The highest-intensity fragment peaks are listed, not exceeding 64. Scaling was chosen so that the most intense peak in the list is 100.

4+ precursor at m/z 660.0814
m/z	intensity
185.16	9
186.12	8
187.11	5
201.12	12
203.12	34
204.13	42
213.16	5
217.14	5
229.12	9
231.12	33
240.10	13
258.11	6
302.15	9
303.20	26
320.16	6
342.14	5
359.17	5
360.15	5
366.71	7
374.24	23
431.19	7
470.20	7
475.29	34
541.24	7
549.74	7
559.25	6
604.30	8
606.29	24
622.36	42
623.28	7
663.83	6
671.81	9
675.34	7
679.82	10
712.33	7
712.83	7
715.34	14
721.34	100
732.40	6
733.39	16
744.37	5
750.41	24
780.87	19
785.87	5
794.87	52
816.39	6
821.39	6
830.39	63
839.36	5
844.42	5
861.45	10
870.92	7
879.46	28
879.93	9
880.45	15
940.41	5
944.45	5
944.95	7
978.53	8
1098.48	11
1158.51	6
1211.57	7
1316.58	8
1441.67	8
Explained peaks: 186.12 = y2-H2O+, 187.11 = y2-NH3+, 201.12 = IS internal, 203.12 = a2+, 204.13 = y2+, 229.12 = DL internal, 231.12 = b2+, 240.10 = EQ-H2O internal, 258.11 = EQ internal, 302.15 = FTA-H2O internal, 303.20 = y3+, 320.16 = FTA internal, 366.71 = y7-H2O++, 374.24 = y4+, 475.29 = y5+, 604.30 = y16+++, 622.36 = y6+, 663.83 = b12++, 712.33 = b13-H2O++, 712.83 = b13-H2O++ iso1, 721.34 = b13++, 732.40 = y7-H2O+, 733.39 = y7-NH3+, 750.41 = y7+, 785.87 = b14-H2O++, 794.87 = b14++, 821.39 = b15-H2O++, 830.39 = b15++, 861.45 = y8-H2O+, 870.92 = b16-H2O++, 879.46 = y8+, 879.93 = b16++, 944.45 = b17++, 944.95 = b17++ iso1, 978.53 = y9+, 1441.67 = b13+
Assignment: VMISATHSRDDLDFAVEQFTAVGK - 99%
PTMs: none
Mass error: +2.3 ppm
Share of listed intensity explained: 75%
Bonds covered: 13 of 23
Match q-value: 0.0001
Source protein: 8-amino-7-oxononanoate synthase (COPRO5265_1289, B5Y9Z4)
Species: Coprothermobacter proteolyticus
Measured neutral mass: 2636.296 Da
Stretches of unproven order: V1-M2, I3-S8, R9-L12, G23-K24

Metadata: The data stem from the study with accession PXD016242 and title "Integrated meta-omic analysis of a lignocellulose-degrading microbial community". enzyme=trypsin. Which instrument and fragmentation? Q Exactive and HCD.